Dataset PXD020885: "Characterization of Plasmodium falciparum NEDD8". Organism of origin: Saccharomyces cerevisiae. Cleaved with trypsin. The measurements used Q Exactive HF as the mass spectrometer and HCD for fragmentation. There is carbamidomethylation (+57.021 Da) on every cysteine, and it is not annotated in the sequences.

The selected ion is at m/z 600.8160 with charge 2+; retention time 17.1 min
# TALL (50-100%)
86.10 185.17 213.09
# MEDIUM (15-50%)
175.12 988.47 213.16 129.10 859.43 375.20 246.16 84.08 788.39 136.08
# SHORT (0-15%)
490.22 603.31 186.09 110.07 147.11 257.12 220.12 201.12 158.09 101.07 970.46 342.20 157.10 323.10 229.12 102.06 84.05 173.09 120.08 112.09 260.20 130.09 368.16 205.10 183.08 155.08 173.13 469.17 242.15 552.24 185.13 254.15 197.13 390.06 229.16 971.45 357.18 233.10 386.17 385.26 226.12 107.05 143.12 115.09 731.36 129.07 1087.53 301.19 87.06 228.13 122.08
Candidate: LVEAGQIDEAR
Estimated probability: 99%
Molecular formula: C50H85N15O19
Mass error: +2.4 ppm
Explained intensity: 62%
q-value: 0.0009
From protein: Low-affinity glucose transporter HXT3 (HXT3, P32466)
Peptide ends: one end was not made by the enzyme
Peak labels: immonium E-H2O (84.05), immonium L/I (86.10), immonium Q (101.07), immonium E (102.06), immonium R-NH3 (112.09), internal AG (129.07), y1-NH3 (158.09), y1 (175.12), a2 (185.17), internal GQ (186.09), b2 (213.16), internal QI (242.15), y2 (246.16), internal AGQ (257.12), b3 (342.20), y3 (375.20), internal EAGQ (386.17), y4 (490.22), y5 (603.31), y6 (731.36), y7 (788.39), y8 (859.43), y9-H2O (970.46), y9-NH3 (971.45), y9 (988.47), y10 (1087.53)